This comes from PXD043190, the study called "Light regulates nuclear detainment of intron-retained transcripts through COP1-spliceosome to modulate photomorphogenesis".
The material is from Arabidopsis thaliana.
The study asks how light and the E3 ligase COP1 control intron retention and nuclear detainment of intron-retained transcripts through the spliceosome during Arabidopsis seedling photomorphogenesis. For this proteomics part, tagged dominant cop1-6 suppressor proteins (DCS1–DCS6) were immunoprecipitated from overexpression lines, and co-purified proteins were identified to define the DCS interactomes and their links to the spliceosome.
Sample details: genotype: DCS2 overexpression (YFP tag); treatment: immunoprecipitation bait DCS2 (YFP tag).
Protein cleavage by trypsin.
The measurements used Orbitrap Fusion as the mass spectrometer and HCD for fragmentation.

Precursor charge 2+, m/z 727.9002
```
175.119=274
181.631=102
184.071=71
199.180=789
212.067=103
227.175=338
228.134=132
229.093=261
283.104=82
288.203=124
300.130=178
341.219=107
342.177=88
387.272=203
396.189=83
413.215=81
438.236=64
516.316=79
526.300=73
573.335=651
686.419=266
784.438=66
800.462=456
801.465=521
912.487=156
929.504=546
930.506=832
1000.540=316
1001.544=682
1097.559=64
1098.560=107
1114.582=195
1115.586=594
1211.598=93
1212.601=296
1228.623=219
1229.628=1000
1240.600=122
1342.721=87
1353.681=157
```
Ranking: {"ILNNAENLGEVLR": "99%"}
Chemical formula: C62H107N19O21; Monoisotopic mass: 1453.7889 Da; Precursor mass error: -2.1 ppm; Explained intensity: 54%; Residues whose order the peaks leave open: none
Matched peaks:
175.119 y1
199.180 a2
227.175 b2
228.134 internal LN
229.093 internal NN
288.203 y2
300.130 internal NNA
341.219 b3
342.177 internal LNN
387.272 y3
413.215 internal LNNA
438.236 b4-NH3
516.316 y4
526.300 b5
573.335 y5
686.419 y6
800.462 y7
912.487 y8-NH3
929.504 y8
1000.540 y9
1097.559 y10-NH3
1114.582 y10
1211.598 y11-NH3
1228.623 y11